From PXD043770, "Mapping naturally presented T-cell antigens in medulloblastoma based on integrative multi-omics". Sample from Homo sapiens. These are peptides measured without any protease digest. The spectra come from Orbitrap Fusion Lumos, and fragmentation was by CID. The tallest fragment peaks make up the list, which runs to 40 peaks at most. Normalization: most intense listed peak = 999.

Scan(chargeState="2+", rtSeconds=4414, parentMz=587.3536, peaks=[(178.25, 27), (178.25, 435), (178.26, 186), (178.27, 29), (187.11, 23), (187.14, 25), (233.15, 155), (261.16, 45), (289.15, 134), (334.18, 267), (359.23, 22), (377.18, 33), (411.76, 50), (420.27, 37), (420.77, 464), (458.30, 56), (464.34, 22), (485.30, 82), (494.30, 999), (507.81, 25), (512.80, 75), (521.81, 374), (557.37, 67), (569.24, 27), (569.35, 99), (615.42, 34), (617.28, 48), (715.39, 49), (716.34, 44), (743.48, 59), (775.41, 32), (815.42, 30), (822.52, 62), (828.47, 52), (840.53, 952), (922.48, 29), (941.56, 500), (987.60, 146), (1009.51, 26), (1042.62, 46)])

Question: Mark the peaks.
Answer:
- y(2) +TI, 233.15
- y(5) +RLL, 615.42
- y(7) +GA, 743.48
- y(8) +P, 840.53
- y(8)(2+), 420.77
- y(9) +F, 987.60
- y(9)(2+), 494.30
- b(2) +SV, 187.11
- b(3) +F, 334.18
- b(7), 715.39
- b(8) +L, 828.47
- b(9) +L, 941.56
- b(10)(2+) +T, 521.81
- y(8)-18, 822.52
- y(8)-18(2+), 411.76
- y(9)-18(2+), 485.30
- b(10)-18(2+), 512.80

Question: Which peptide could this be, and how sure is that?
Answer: SVFPGARLLTI (prob. 0.99)

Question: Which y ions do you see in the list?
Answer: y2, y5, y7, y8 and y9.

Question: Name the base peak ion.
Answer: m/z 494.30 is due to y(9)(2+), that is, the last 9 residues (FPGARLLTI), charge 2+.

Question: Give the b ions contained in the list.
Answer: b2, b3, b7, b8, b9 and b10.

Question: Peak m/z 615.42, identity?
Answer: The peak at m/z 615.42 is the ion y(5), which here means the last 5 residues (RLLTI), charge 1+.